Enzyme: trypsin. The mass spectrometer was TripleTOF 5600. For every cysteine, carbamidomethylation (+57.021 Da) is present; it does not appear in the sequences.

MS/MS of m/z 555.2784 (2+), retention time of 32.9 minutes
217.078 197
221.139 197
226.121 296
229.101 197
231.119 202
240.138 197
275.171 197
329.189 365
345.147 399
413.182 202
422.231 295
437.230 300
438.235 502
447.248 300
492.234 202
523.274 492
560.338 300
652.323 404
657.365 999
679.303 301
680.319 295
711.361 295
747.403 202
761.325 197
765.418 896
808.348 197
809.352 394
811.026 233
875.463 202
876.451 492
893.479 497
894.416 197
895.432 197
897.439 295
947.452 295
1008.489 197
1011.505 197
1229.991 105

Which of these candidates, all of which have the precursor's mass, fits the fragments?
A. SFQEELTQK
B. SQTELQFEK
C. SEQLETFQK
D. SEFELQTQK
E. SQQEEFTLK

C
b and y ions that find a matching peak: 4 for A, 0 for B, 8 for C, 4 for D and 0 for E.

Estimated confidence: 0.99
Ion assignments: b2 217.078, y2 275.171, b3 345.147, y3 422.231, y7-H2O++ 438.235, y7++ 447.248, y5 652.323, y6-H2O 747.403, y6 765.418, y7-H2O 875.463, y7-NH3 876.451, y7 893.479